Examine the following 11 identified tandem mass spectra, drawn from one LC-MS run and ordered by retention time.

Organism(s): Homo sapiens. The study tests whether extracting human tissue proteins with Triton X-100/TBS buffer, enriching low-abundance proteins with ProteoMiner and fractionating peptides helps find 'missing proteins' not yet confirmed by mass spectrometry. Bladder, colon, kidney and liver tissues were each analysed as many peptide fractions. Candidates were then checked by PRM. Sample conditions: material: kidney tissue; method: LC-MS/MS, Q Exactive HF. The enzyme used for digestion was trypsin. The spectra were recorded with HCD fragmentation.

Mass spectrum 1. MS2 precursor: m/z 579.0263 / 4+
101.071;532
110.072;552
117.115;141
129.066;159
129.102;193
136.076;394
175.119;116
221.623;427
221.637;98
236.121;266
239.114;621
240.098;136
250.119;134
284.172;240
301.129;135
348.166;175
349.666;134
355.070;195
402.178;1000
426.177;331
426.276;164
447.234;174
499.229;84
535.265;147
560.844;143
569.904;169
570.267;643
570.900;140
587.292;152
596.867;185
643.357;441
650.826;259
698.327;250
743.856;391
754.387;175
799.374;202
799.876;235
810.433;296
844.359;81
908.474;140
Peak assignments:
  402.178 b3
  570.267 b5
  239.114 b2
  110.072 immonium H
  101.071 immonium Q
  643.357 y5
  136.076 immonium Y
  743.856 y12++
  650.826 y10++
  698.327 b6
  284.172 y2
  799.876 y13-NH3++ iso1
  799.374 y13-NH3++
  129.102 y1-H2O
  754.387 y6-NH3
  447.234 y3
  908.474 y7
  301.129 int HY
  250.119 b4++
  349.666 b6++
  499.229 b4
Leading candidate: THYPAQQGEYQTHQPVYHK via the M+1 peak, fairly high
Explained intensity: 66%
Protein's organism: Homo sapiens

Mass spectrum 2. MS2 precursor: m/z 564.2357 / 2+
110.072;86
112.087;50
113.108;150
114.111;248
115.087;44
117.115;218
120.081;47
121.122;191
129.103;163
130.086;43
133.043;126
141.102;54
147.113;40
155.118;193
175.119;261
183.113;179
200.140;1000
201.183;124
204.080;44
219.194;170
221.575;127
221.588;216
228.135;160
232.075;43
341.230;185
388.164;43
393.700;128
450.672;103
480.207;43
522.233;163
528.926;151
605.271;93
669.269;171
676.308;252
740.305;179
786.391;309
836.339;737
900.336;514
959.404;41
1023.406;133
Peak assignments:
  200.140 a2
  836.339 y7-CH4SO
  900.336 y7
  175.119 y1
  676.308 y6-CH4SO
  740.305 y6
  669.269 y5
  522.233 y4
  228.135 b2
  133.043 immonium C(cam)
  450.672 y7++
  605.271 y5-CH4SO
  112.087 immonium R-NH3
  388.164 b3
Leading candidate: NIC(+57.02)AM(+15.99)SMER, fairly high
Explained intensity: 53%

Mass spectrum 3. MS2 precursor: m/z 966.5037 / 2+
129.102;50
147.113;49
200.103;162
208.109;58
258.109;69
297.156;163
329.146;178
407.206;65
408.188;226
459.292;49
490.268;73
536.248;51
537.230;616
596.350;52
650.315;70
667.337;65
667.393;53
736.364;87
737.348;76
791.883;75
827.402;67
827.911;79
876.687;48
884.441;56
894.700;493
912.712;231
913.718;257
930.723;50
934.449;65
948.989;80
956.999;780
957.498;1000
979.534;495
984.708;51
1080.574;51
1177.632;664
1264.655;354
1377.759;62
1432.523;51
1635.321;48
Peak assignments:
  957.498 precursor-NH3++
  956.999 precursor-H2O++
  1177.632 y12
  537.230 b5-NH3
  979.534 y10
  1264.655 y13
  408.188 b4-NH3
  329.146 int AQE
  297.156 b3
  200.103 int AQ
  736.364 b7-H2O
  737.348 b7-NH3
  791.883 b16-H2O++
  490.268 y10++
  650.315 b6-NH3
  258.109 int QE
  827.402 b17-H2O++
  934.449 b9-H2O
  667.337 b6
  407.206 b4-H2O
  1377.759 y14
  208.109 b2-H2O
  884.441 b18-NH3++
  667.393 y6
  596.350 y5
  1080.574 y11
  536.248 b5-H2O
  129.102 y1-H2O
  147.113 y1
  459.292 y4
Leading candidate: QPAQELSPTPGGTAHQALK via the M+1 peak, fairly high
Explained intensity: 81%
Protein's organism: Homo sapiens

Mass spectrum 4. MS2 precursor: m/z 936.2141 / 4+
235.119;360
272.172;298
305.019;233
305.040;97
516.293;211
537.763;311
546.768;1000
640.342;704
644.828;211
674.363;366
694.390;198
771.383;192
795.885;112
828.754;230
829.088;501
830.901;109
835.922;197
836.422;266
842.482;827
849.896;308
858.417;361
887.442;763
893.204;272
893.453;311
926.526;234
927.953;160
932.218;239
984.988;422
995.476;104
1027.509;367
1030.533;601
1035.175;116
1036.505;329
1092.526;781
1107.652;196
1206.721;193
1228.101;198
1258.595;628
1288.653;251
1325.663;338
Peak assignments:
  546.768 y10++
  1092.526 y10
  887.442 b19++
  640.342 y6
  1258.595 b14
  829.088 y24+++ iso1
  984.988 y19++
  1027.509 b22-H2O++
  858.417 y8
  235.119 int HP
  1325.663 b28++
  1036.505 b22++
  893.453 y36++++ iso1
  537.763 y10-H2O++
  893.204 y36++++
  836.422 y16++ iso1
  1288.653 y12
  828.754 y24+++
  644.828 y12++
  516.293 int PPHAI
  835.922 y16++
  771.383 y7
  927.953 y18-NH3++
  830.901 b18++
  995.476 y9
Leading candidate: GDGPGAPRPGSTAHPPHAIPNSPPSTPVPHSMPPSPSR, fairly high
Explained intensity: 69%
Protein's organism: Homo sapiens

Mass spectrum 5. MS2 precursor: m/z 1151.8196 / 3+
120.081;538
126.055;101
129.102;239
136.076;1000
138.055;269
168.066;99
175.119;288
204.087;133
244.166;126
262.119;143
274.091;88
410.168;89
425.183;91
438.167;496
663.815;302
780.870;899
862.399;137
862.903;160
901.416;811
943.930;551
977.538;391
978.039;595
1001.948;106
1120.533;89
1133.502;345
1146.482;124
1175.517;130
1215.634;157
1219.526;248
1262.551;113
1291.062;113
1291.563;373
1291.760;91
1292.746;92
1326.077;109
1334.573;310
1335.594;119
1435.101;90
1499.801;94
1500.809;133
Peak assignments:
  136.076 immonium Y
  780.870 y13++
  901.416 y7
  943.930 y15++
  120.081 immonium F
  438.167 b3
  1334.573 y23++
  663.815 y11++
  175.119 y1
  862.903 y14++ iso1
  262.119 int FN
  862.399 y14++
  1175.517 y19++
  1262.551 y21++
  1291.062 y22++
  1326.077 y23-NH3++
  425.183 int YFN
  1435.101 y25++
  410.168 a3
Leading candidate: (-17.03)-QYYFNSSGSSGYQDYYPHGRPDHYEEAPR, fairly high
Explained intensity: 61%
Protein's organism: Homo sapiens

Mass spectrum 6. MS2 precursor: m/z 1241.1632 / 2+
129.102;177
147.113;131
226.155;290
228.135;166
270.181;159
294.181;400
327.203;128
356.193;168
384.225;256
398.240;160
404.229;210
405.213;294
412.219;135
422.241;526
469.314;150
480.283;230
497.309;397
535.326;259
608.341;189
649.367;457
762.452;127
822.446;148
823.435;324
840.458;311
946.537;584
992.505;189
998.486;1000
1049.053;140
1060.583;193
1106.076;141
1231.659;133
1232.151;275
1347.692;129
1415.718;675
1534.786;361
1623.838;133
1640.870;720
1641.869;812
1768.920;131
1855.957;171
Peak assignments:
  1641.869 y14 iso1
  1640.870 y14
  1415.718 y12
  946.537 y8
  422.241 y3
  649.367 y5
  294.181 y2
  497.309 b5
  1534.786 b15
  823.435 b9-NH3
  840.458 b9
  405.213 y3-NH3
  226.155 int PK
  1232.151 precursor-NH3++
  535.326 y4
  384.225 b4
  480.283 b5-NH3
  404.229 y3-H2O
  1060.583 y9
  608.341 b6-NH3
  992.505 y18++
  129.102 y1-H2O
  1855.957 y17
  356.193 int NLQ
  228.135 int NL
  270.181 b3
  469.314 a5
  822.446 b9-H2O
  1106.076 y20++
  1049.053 y19++
  412.219 int NPSL
  1623.838 y14-NH3
  1231.659 precursor-H2O++
  147.113 y1
  1768.920 y16
  327.203 int LVN
  762.452 y6
Leading candidate: GLVNLQSGAPKPEENPSLNIQFK via the M+1 peak, fairly high
Explained intensity: 89%
Protein's organism: Homo sapiens

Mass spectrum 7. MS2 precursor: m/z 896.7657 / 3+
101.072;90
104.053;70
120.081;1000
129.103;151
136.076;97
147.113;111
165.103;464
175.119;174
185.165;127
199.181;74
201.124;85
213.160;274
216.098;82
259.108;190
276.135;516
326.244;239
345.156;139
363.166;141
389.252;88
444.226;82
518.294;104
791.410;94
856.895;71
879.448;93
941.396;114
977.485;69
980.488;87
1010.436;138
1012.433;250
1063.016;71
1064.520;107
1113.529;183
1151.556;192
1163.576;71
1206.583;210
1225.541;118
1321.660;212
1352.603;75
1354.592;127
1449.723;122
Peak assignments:
  120.081 immonium F
  276.135 b2
  1321.660 y11
  1206.583 y21++
  1151.556 y9
  259.108 b2-NH3
  1113.529 y19++
  129.103 y1-H2O
  363.166 b3
  345.156 b3-H2O
  1449.723 y12
  147.113 y1
  1064.520 y8
  518.294 y4
  791.410 y6
  101.072 immonium Q
  389.252 y3
  201.124 int VT
  216.098 int QS
  444.226 b4-H2O
  1063.016 y18++
  104.053 immonium M
  977.485 y7
Leading candidate: FQSVTNTMESIQGLSSWC(+57.02)IENKK via the M+1 peak, fairly high
Explained intensity: 61%
Protein's organism: Homo sapiens

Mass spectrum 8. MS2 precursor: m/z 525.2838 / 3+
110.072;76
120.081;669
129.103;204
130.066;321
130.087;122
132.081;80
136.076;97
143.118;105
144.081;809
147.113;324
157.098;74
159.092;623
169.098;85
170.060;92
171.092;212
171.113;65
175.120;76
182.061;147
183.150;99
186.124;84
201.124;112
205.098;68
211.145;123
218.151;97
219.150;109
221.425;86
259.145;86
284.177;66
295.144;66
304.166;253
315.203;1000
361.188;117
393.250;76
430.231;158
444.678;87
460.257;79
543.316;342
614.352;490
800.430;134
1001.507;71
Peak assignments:
  315.203 y3
  120.081 immonium F
  159.092 immonium W
  614.352 y6
  543.316 y5
  147.113 y1
  304.166 b3
  129.103 a2
  430.231 y4
  800.430 y7
  130.087 y1-NH3
  361.188 int GFVG
  201.124 y2-NH3
  143.118 int GI-CO
  218.151 y2
  169.098 int PA
  460.257 b5
  157.098 b2
  1001.507 y9
  205.098 int GF
  171.113 int GI
Leading candidate: VGFVGISNWALDPAK, high
Explained intensity: 65%
Protein's organism: Homo sapiens

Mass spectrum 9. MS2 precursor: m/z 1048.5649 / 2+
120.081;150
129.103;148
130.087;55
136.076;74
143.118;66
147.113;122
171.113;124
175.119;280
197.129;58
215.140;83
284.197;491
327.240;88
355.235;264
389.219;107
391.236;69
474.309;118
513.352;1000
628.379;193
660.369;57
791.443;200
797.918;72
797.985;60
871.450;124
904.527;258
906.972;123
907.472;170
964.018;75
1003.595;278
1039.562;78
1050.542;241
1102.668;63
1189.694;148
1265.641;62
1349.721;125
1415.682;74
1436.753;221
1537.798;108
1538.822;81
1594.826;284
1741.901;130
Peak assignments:
  513.352 y4
  284.197 b3
  1594.826 y14
  175.119 y1
  1003.595 y8
  355.235 b4
  904.527 y7
  1436.753 y12
  791.443 y6
  628.379 y5
  907.472 y16++ iso1
  120.081 immonium F
  1189.694 y10
  1741.901 y15
  1349.721 y11
  171.113 b2
  871.450 y15++
  906.972 y16++
  1537.798 y13
  389.219 int LAFG
  327.240 a4
  1039.562 precursor-H2O++
  136.076 immonium Y
  797.918 y14++
  143.118 a2
  1102.668 y9
  660.369 b7
Leading candidate: GLLAFGTSC(+57.02)SVVLYDPLKR, high
Explained intensity: 81%
Protein's organism: Homo sapiens

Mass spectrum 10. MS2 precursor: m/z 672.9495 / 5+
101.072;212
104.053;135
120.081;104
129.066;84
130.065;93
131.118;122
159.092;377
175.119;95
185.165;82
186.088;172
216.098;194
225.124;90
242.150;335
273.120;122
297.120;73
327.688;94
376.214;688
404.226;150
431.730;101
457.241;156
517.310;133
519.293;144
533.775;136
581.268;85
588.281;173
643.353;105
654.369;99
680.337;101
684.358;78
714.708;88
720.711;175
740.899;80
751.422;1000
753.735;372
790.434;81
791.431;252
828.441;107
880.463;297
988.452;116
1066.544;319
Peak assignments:
  751.422 y6
  376.214 y6++
  159.092 immonium W
  753.735 y19+++
  242.150 b2
  1066.544 y8
  880.463 y7
  791.431 y20+++
  101.072 immonium Q
  216.098 int QS
  720.711 y18+++
  588.281 b5
  186.088 int GQ
  457.241 b4
  404.226 y3
  533.775 y8++
  104.053 immonium M
  517.310 y4
  273.120 int SGQ
  988.452 b9
  431.730 y7-H2O++
  654.369 y5
  175.119 y1
  327.688 y5++
  225.124 b2-NH3
  790.434 y13++
  740.899 y12++
  684.358 y11++
Leading candidate: LQSQMSGQQLVEQSHVVLSTLWEPHITQR via the M+1 peak, fairly high
Explained intensity: 84%
Protein's organism: Homo sapiens

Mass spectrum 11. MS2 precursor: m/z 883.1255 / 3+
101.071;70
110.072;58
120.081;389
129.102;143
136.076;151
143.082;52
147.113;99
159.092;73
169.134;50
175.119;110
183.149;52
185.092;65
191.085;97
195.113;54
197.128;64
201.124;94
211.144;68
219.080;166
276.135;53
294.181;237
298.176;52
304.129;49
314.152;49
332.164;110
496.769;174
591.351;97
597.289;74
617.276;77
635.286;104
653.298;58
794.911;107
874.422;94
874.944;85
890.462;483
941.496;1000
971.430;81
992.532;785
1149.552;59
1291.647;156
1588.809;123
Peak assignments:
  941.496 y17++
  992.532 y8
  120.081 immonium F
  294.181 int PPV
  496.769 y8++
  219.080 b2
  1291.647 y11
  1588.809 y14
  332.164 b3
  175.119 y1
  794.911 y14++
  635.286 b6-H2O
  591.351 int PPVPSL
  191.085 a2
  201.124 int LS
  597.289 int PSLPSD
  211.144 int LP
  185.092 int PS
  197.128 int PV
  110.072 immonium H
  653.298 b6
  195.113 int PP
  298.176 int PSL
  183.149 int LP-CO
  169.134 int PV-CO
  314.152 b3-H2O
Leading candidate: SMLSSFLPPVPSLPSDPPEHFPLR, fairly high
Explained intensity: 74%
Protein's organism: Homo sapiens